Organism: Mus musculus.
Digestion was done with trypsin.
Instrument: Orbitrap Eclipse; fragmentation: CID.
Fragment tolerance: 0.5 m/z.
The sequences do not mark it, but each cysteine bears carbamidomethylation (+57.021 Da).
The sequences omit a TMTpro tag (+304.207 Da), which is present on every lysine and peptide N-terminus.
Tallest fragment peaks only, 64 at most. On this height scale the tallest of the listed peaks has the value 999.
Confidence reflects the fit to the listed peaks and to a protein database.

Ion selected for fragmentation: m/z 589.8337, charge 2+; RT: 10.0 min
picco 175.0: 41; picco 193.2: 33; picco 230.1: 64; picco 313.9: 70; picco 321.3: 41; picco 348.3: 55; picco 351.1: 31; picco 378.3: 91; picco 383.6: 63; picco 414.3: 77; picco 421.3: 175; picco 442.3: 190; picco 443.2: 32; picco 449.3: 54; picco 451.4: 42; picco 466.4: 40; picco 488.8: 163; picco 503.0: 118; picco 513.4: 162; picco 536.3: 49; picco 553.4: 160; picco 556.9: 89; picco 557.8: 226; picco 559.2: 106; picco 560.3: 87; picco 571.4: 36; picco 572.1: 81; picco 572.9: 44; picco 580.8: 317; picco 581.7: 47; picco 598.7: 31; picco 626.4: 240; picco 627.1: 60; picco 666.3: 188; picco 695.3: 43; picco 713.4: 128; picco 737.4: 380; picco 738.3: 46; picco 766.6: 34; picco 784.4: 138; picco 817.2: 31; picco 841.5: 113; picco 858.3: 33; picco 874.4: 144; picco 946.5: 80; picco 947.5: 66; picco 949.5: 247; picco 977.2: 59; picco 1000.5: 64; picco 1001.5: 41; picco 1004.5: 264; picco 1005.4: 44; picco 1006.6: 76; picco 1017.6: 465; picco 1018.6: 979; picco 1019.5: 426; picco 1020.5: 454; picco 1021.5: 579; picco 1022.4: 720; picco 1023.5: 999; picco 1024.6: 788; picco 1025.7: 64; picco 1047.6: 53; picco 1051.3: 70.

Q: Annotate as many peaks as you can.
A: y_1 +R = 175.0; y_4 +AGY = 466.4; y_5 +S = 553.4; y_6 +L = 666.3; y_7 +A = 737.4; b_1 +H = 442.3; b_2 +A = 513.4; b_3 +L = 626.4; b_4 +S = 713.4; b_5 +A = 784.4; b_6 +G = 841.5; b_6^2 = 421.3; b_7 +Y = 1004.5; b_7^2 = 503.0; y_2-NH3 = 321.3; y_4-NH3 = 449.3; y_5-NH3 = 536.3; b_4-H2O = 695.3; a_1 = 414.3; p-H2O^2 = 580.8; b_1 M+1 = 443.2; y_7 M+1 = 738.3; b_7 M+1 = 1005.4

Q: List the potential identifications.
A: HALSAGYR, very high, 99%

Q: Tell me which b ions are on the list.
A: b1, b2, b3, b4, b5, b6 and b7.

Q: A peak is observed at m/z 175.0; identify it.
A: The peak at m/z 175.0 is the ion y_1, which here means the last residue (R), charge 1+.

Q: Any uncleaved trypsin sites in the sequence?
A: It has none.